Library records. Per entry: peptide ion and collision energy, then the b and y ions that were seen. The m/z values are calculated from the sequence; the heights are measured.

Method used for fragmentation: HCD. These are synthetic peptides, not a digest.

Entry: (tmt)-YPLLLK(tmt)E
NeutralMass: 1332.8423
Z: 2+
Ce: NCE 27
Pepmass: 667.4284
ions:
- [366.247, 3, "y(4) 2+"]
- [393.234, 100, "b(1)"]
- [471.315, 7, "y(6) 2+"]
- [490.286, 2, "b(2)"]
- [505.318, 8, "y(2)"]
- [593.902, 22, "b(6) 2+"]
- [603.370, 6, "b(3)"]
- [618.402, 10, "y(3)"]
- [716.454, 6, "b(4)"]
- [731.486, 5, "y(4)"]
- [829.539, 4, "b(5)"]
- [844.570, 2, "y(5)"]
- [941.623, 62, "y(6)"]

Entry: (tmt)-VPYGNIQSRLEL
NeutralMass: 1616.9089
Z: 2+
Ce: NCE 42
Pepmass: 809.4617
ions:
- [132.102, 1, "y(1)"]
- [329.239, 100, "b(1)"]
- [374.229, 1, "y(3)"]
- [426.291, 3, "b(2)"]
- [530.330, 5, "y(4)"]
- [589.355, 6, "b(3)"]
- [617.362, 6, "y(5)"]
- [622.851, 3, "b(9) 2+"]
- [645.346, 2, "y(11) 2+"]
- [646.376, 7, "b(4)"]
- [745.420, 8, "y(6)"]
- [760.419, 24, "b(5)"]
- [858.504, 4, "y(7)"]
- [873.503, 5, "b(6)"]
- [972.547, 2, "y(8)"]
- [1001.562, 6, "b(7)"]
- [1029.569, 12, "y(9)"]
- [1088.594, 1, "b(8)"]
- [1192.632, 8, "y(10)"]
- [1289.685, 49, "y(11)"]

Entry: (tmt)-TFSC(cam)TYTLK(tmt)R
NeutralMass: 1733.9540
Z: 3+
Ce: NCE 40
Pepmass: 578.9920
ions:
- [175.119, 100, "y(1)"]
- [266.692, 4, "y(2) 2+"]
- [323.234, 6, "y(3) 2+"]
- [331.218, 40, "b(1)"]
- [373.758, 5, "y(4) 2+"]
- [455.290, 5, "y(5) 2+"]
- [478.286, 35, "b(2)"]
- [505.813, 5, "y(6) 2+"]
- [532.377, 6, "y(2)"]
- [565.318, 52, "b(3)"]
- [585.829, 9, "y(7) 2+"]
- [629.345, 14, "y(8) 2+"]
- [645.461, 6, "y(3)"]
- [702.879, 27, "y(9) 2+"]
- [725.349, 32, "b(4)"]
- [746.509, 10, "y(4)"]
- [780.928, 27, "b(9) 2+"]
- [826.397, 36, "b(5)"]
- [909.572, 13, "y(5)"]
- [989.460, 12, "b(6)"]
- [1010.620, 12, "y(6)"]
- [1090.508, 14, "b(7)"]
- [1170.650, 9, "y(7)"]
- [1203.592, 6, "b(8)"]
- [1257.682, 13, "y(8)"]

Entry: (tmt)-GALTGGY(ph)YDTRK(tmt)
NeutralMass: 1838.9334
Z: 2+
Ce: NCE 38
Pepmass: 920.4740
ions:
- [287.192, 12, "b(1)"]
- [358.229, 34, "b(2)"]
- [376.276, 32, "y(1)"]
- [471.313, 25, "b(3)"]
- [532.377, 4, "y(2)"]
- [572.361, 18, "b(4)"]
- [629.382, 7, "b(5)"]
- [633.424, 100, "y(3)"]
- [686.403, 3, "b(6)"]
- [732.840, 7, "b(11) 2+"]
- [741.863, 18, "y(10) 2+"]
- [1207.523, 31, "b(9)"]
- [1268.587, 4, "y(8)"]
- [1369.635, 6, "y(9)"]
- [1464.672, 3, "b(11)"]
- [1482.719, 4, "y(10)"]

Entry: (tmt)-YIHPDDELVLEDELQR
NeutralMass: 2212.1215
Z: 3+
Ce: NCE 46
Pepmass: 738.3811
ions:
- [175.119, 30, "y(1)"]
- [303.178, 6, "y(2)"]
- [322.192, 8, "b(3) 2+"]
- [393.234, 100, "b(1)"]
- [416.262, 11, "y(3)"]
- [428.232, 19, "b(5) 2+"]
- [485.745, 30, "b(6) 2+"]
- [506.318, 86, "b(2)"]
- [545.304, 25, "y(4)"]
- [550.267, 13, "b(7) 2+"]
- [606.809, 1, "b(8) 2+"]
- [643.377, 48, "b(3)"]
- [660.331, 9, "y(5)"]
- [789.374, 7, "y(6)"]
- [855.456, 1, "b(5)"]
- [902.458, 13, "y(7)"]
- [970.483, 3, "b(6)"]
- [1001.526, 7, "y(8)"]
- [1099.526, 1, "b(7)"]
- [1114.610, 3, "y(9)"]
- [1243.653, 1, "y(10)"]

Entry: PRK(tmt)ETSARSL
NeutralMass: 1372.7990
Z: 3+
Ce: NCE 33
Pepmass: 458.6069
ions:
- [132.102, 14, "y(1)"]
- [219.134, 28, "y(2)"]
- [254.161, 24, "b(2)"]
- [306.213, 11, "b(3) 2+"]
- [370.734, 51, "b(4) 2+"]
- [446.272, 7, "y(4)"]
- [464.774, 17, "b(6) 2+"]
- [500.293, 25, "b(7) 2+"]
- [533.304, 25, "y(5)"]
- [560.830, 100, "y(8) 2+"]
- [634.352, 42, "y(6)"]
- [763.394, 17, "y(7)"]

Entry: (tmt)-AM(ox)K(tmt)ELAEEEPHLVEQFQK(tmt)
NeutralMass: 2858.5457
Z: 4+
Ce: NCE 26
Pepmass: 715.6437
ions:
- [376.276, 22, "y(1)"]
- [390.234, 1, "y(4) 2+"]
- [454.756, 1, "y(5) 2+"]
- [467.775, 3, "b(4) 2+"]
- [504.334, 36, "y(2)"]
- [524.317, 3, "b(5) 2+"]
- [559.836, 3, "b(6) 2+"]
- [560.832, 4, "y(7) 2+"]
- [580.639, 87, "b(11) 3+"]
- [581.303, 18, "y(12) 3+"]
- [618.334, 67, "b(12) 3+"]
- [624.357, 7, "b(7) 2+"]
- [629.361, 4, "y(8) 2+"]
- [651.357, 61, "b(13) 3+"]
- [677.888, 66, "y(9) 2+"]
- [685.691, 1, "y(15) 3+"]
- [688.878, 13, "b(8) 2+"]
- [694.371, 64, "b(14) 3+"]
- [737.057, 58, "b(15) 3+"]
- [742.409, 3, "y(10) 2+"]
- [753.400, 100, "b(9) 2+"]
- [779.461, 31, "y(4)"]
- [786.080, 27, "b(16) 3+"]
- [801.926, 9, "b(10) 2+"]
- [806.930, 3, "y(11) 2+"]
- [828.766, 10, "b(17) 3+"]
- [870.456, 19, "b(11) 2+"]
- [871.452, 4, "y(12) 2+"]
- [908.504, 45, "y(5)"]
- [926.998, 4, "b(12) 2+"]
- [963.512, 1, "y(14) 2+"]
- [976.532, 4, "b(13) 2+"]
- [1007.572, 28, "y(6)"]
- [1041.053, 3, "b(14) 2+"]
- [1120.656, 7, "y(7)"]

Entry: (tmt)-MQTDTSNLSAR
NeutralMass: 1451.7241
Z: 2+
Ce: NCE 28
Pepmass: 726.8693
ions:
- [175.119, 23, "y(1)"]
- [246.156, 3, "y(2)"]
- [361.211, 27, "b(1)"]
- [489.269, 12, "b(2)"]
- [590.317, 9, "b(3)"]
- [647.347, 4, "y(6)"]
- [705.344, 100, "b(4)"]
- [748.395, 86, "y(7)"]
- [863.422, 4, "y(8)"]
- [893.424, 7, "b(6)"]
- [964.469, 13, "y(9)"]
- [1007.467, 16, "b(7)"]
- [1092.528, 19, "y(10)"]
- [1120.551, 9, "b(8)"]
- [1207.583, 5, "b(9)"]
- [1278.620, 6, "b(10)"]

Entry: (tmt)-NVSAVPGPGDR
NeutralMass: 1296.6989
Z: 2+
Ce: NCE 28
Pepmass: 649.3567
ions:
- [175.119, 64, "y(1)"]
- [344.213, 32, "b(1)"]
- [443.282, 29, "b(2)"]
- [530.314, 11, "b(3)"]
- [598.294, 62, "y(6)"]
- [601.351, 32, "b(4)"]
- [697.363, 9, "y(7)"]
- [700.419, 100, "b(5)"]
- [768.400, 12, "y(8)"]
- [854.493, 9, "b(7)"]
- [855.432, 30, "y(9)"]
- [954.500, 16, "y(10)"]
- [1123.594, 21, "b(10)"]

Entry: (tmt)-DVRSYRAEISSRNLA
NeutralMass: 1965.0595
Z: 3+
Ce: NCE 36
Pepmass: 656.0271
ions:
- [203.139, 6, "y(2)"]
- [300.687, 6, "b(3) 2+"]
- [344.203, 6, "b(4) 2+"]
- [345.197, 100, "b(1)"]
- [444.266, 9, "b(2)"]
- [473.283, 3, "y(4)"]
- [503.785, 25, "b(6) 2+"]
- [539.304, 6, "b(7) 2+"]
- [558.810, 3, "y(10) 2+"]
- [560.315, 3, "y(5)"]
- [600.367, 3, "b(3)"]
- [603.825, 31, "b(8) 2+"]
- [640.341, 28, "y(11) 2+"]
- [647.347, 31, "y(6)"]
- [660.367, 3, "b(9) 2+"]
- [683.857, 25, "y(12) 2+"]
- [747.399, 6, "b(11) 2+"]
- [760.431, 31, "y(7)"]
- [761.908, 6, "y(13) 2+"]
- [811.442, 69, "y(14) 2+"]
- [889.474, 16, "y(8)"]
- [960.511, 25, "y(9)"]

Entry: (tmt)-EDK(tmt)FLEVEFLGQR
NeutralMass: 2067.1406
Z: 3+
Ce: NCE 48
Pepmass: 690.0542
ions:
- [175.119, 85, "y(1)"]
- [303.178, 11, "y(2)"]
- [359.213, 31, "b(1)"]
- [360.199, 24, "y(3)"]
- [416.252, 22, "b(3) 2+"]
- [473.283, 16, "y(4)"]
- [474.240, 74, "b(2)"]
- [489.787, 40, "b(4) 2+"]
- [546.329, 33, "b(5) 2+"]
- [610.850, 100, "b(6) 2+"]
- [620.352, 34, "y(5)"]
- [660.384, 22, "b(7) 2+"]
- [724.906, 23, "b(8) 2+"]
- [749.394, 14, "y(6)"]
- [797.961, 2, "y(11) 2+"]
- [798.440, 3, "b(9) 2+"]
- [848.462, 19, "y(7)"]
- [977.505, 8, "y(8)"]
- [1090.589, 8, "y(9)"]
- [1220.693, 3, "b(6)"]
- [1237.658, 5, "y(10)"]